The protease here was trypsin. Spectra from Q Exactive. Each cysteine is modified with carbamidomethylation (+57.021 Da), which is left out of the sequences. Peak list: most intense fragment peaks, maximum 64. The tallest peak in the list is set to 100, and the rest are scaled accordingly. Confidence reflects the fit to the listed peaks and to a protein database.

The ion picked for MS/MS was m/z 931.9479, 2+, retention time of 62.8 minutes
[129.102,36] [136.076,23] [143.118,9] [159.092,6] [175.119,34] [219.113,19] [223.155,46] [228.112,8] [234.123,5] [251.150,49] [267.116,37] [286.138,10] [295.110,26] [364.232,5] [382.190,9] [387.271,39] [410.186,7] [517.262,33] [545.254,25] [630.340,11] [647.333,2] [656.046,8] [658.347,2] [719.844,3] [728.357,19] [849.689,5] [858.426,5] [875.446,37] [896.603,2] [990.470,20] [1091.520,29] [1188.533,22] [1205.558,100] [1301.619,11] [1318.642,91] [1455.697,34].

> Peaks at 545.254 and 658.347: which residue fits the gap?
The observed gap, 113.093, agrees with the residue mass of leucine or isoleucine (L/I), 113.084.

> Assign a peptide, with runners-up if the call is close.
  YMLHLNTDQMNDVIR, firm

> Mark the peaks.
y1 175.12
y3 387.27
y7 875.45
y8 990.47
y9 1091.52
y10 1205.56
y11 1318.64
y12 1455.70
y12^2 728.36
b2 295.11
b4 545.25
b5 658.35
y7-NH3 858.43
y10-NH3 1188.53
y11-NH3 1301.62
y12-NH3^2 719.84
a2 267.12
a4 517.26
a5 630.34
internal-LH-CO 223.16
internal-LH 251.15
internal-LHL 364.23
internal-MLH 382.19
imm. Y 136.08